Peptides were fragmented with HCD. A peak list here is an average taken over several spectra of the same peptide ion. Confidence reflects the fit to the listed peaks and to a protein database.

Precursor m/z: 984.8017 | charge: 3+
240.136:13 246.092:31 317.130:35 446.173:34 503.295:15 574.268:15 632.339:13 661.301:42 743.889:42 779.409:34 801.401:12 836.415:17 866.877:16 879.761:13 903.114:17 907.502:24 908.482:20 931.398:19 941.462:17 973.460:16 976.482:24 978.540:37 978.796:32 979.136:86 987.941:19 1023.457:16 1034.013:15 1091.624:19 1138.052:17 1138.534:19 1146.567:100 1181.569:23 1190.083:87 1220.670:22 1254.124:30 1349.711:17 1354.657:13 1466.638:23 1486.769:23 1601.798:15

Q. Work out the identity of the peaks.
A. 503.30 y5, 632.34 y6, 779.41 y7, 907.50 y8, 978.54 y9, 1091.62 y10, 1220.67 y11, 1349.71 y12, 1486.77 y13, 743.89 y13 2+, 1601.80 y14, 801.40 y14 2+, 976.48 y17 2+, 1146.57 y20 2+, 1190.08 y21 2+, 1254.12 y22 2+, 903.11 y24 3+, 246.09 b2, 317.13 b3, 446.17 b4, 574.27 b5, 661.30 b6, 1466.64 b13, 866.88 b15 2+, 931.40 b16 2+, 987.94 b17 2+, 1023.46 b18 2+, 1138.05 y20-NH3 2+, 1181.57 y21-NH3 2+, 978.80 prec-H2O 3+, 979.14 prec-NH3 3+

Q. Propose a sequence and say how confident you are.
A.
1. MNAEKSPENHNVDHEEIAKFEAVASR	secure, 99%